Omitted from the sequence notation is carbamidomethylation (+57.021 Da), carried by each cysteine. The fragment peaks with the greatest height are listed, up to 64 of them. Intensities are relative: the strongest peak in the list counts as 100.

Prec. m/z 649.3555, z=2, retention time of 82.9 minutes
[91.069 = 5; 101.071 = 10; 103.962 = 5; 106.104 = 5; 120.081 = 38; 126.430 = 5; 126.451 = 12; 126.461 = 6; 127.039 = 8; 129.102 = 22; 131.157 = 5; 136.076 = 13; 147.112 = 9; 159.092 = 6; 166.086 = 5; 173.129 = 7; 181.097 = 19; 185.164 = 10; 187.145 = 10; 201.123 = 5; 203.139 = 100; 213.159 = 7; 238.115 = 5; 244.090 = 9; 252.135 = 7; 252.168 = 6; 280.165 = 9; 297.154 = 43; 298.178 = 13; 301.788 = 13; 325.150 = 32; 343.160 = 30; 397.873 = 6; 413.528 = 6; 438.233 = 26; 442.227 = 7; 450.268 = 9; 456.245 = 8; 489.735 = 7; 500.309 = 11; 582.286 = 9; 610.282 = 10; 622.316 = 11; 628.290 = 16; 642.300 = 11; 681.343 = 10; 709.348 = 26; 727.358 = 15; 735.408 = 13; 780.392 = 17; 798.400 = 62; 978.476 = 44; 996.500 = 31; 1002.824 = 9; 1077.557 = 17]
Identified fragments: y2 +LA (203.14), y5 +PTV (500.31), b3 +EGG (244.09), b4 +V (343.16), b5 +L (456.25), b7 +GD (628.29), b8 +V (727.36), b9 +A (798.40), b11 +PT (996.50), b4-H2O (325.15), b5-H2O (438.23), b7-H2O (610.28), b8-H2O (709.35), b9-H2O (780.39), b11-H2O (978.48), b12-H2O (1077.56), TV-CO internal (173.13), VL-CO internal (185.16), TV internal (201.12), VL internal (213.16), PTV-H2O internal (280.17), PTV internal (298.18)
Likeliest peptide: EGGVLGDVAPTVLA
Estimated probability: 0.99
Other contenders: none
Modified residues: none | Calculated monoisotopic mass: 1296.6925 Da | Precursor error: +3.0 ppm | Matched intensity: 59% | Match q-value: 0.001 | Organism: Sordaria macrospora | Peptide ends: one end was not made by the enzyme

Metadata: The analysed material came from Sordaria macrospora. Conditions of this sample: strain: R19027 (wild type); genotype: wild type; genome: PRJNA391581; material: mycelium; time: 7 days; medium: BMM liquid medium; method: trypsin digestion, pH 8. The peptides come from proteins digested with trypsin.